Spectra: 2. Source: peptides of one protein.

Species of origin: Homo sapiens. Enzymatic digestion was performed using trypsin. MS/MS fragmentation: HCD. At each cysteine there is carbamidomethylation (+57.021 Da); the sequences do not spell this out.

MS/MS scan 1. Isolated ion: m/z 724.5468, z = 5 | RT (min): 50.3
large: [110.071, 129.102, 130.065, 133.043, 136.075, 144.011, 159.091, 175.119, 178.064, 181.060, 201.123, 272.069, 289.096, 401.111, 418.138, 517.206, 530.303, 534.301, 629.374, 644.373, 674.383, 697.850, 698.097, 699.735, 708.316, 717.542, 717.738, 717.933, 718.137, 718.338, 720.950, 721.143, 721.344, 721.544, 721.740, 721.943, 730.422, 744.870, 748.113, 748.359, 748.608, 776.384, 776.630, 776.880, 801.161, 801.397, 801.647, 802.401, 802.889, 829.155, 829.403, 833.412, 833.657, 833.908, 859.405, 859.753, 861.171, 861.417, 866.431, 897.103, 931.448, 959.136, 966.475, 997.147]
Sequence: CQEVINWLDRNQMAEKDEYEHKQKELER [confident, 99%]
Assignments: 721.344 prec-NH3^5 iso1, 721.143 prec-NH3^5, 721.544 prec-NH3^5 iso2, 289.096 b2, 133.043 a1, 159.091 immonium W, 418.138 b3, 997.147 y23^3, 720.950 prec-H2O^5, 721.740 prec-NH3^5 iso3, 175.119 y1, 136.075 immonium Y, 966.475 y15^2, 534.301 y8^2, 272.069 b2-NH3, 866.431 y13^2, 897.103 y21^3, 959.136 y22^3, 674.383 y5, 859.405 y20^3, 401.111 b3-NH3, 517.206 b4, 744.870 y11^2, 110.071 immonium H

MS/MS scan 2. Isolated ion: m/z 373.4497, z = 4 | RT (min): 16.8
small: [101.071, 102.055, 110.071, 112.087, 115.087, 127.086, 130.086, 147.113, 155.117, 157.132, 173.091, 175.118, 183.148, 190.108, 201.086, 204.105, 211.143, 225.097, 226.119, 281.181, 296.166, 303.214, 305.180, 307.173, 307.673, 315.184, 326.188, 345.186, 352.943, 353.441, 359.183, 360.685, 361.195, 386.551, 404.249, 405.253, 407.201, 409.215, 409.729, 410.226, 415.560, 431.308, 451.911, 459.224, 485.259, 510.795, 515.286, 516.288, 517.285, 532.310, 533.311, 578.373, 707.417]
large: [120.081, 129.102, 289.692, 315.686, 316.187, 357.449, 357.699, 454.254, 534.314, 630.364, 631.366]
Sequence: M[Oxidation]VSHLAEEFKRK [confident, 99%]
Assignments: 129.102 y1-H2O, 454.254 y7^2, 120.081 immonium F, 289.692 y4^2, 357.449 prec-CH4SO^4, 357.699 prec-CH4SO^4 iso1, 102.055 immonium E, 510.795 y8^2, 147.113 y1, 415.560 y10^3, 110.071 immonium H, 409.729 y6-H2O^2, 130.086 y1-NH3, 112.087 immonium R-NH3, 578.373 y4, 431.308 y3, 407.201 b4-CH4SO, 386.551 y9^3, 707.417 y5, 281.181 y4-NH3^2, 303.214 y2, 409.215 int(SHLA)

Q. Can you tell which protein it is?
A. Heat shock-related 70 kDa protein 2 (HSPA2, P54652).

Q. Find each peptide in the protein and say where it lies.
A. MVSHLAEEFKRK (240-251), CQEVINWLDRNQMAEKDEYEHKQKELER (577-604).

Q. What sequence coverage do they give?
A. Coverage = 40/639 residues = 6%.